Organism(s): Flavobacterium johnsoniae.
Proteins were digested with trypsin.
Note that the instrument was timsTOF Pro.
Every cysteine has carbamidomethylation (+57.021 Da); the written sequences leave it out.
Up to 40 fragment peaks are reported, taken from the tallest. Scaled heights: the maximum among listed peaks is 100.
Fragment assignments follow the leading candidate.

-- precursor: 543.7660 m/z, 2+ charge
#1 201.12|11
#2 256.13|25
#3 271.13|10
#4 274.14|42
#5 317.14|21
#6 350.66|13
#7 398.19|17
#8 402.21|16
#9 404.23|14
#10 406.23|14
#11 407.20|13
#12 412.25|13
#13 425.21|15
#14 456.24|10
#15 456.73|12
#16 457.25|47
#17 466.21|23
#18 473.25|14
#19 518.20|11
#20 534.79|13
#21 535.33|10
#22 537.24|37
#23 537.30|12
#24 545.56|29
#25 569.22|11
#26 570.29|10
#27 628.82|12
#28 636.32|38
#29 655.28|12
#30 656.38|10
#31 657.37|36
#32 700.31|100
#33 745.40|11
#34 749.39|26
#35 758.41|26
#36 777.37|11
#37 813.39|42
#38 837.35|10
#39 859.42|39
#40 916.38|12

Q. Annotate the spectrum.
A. b(3)-H2O (256.13), b(3) (274.14), y(6)++ (350.66), y(7)-H2O++ (398.19), y(4)-CH4SO (402.21), y(7)++ (407.20), y(8)++ (456.73), y(4) (466.21), y(5)-CH4SO (473.25), y(5) (537.24), y(6) (700.31), y(7)-CH4SO (749.39), y(7) (813.39)

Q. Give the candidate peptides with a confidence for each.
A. SSVLYASM(ox)GR
Certainty: very high, 99%
Other candidates: nothing close